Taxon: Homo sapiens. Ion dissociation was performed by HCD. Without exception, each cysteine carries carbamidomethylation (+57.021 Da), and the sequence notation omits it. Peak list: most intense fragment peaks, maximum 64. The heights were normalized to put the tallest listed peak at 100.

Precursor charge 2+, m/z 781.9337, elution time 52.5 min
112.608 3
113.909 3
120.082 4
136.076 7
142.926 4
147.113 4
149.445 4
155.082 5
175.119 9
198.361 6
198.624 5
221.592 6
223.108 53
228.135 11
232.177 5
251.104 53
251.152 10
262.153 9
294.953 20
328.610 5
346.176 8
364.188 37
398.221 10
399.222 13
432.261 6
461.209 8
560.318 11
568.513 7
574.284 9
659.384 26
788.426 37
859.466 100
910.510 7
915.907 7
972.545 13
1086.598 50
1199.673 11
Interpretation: SYLLNIAEVQAVSR
Reliability: 99%
Alternatives: none
Mods: none
Molecular formula: C69H115N19O22
Cleavages seen: 11 of 13
Protein match: E3 ubiquitin-protein ligase TRIM32 (TRIM32, Q13049)
Protein positions: 225-238
Species: Homo sapiens
Measured neutral mass: 1561.853 Da
Residues the ladder does not order: S1-Y2, A11-V12
Peak labels: 136.076 is immonium Y, 175.119 is y1, 223.108 is a2, 228.135 is LN internal, 251.104 is b2, 262.153 is y2, 346.176 is b3-H2O, 364.188 is b3, 432.261 is y4, 560.318 is y5, 574.284 is b5-NH3, 659.384 is y6, 788.426 is y7, 859.466 is y8, 972.545 is y9, 1086.598 is y10, 1199.673 is y11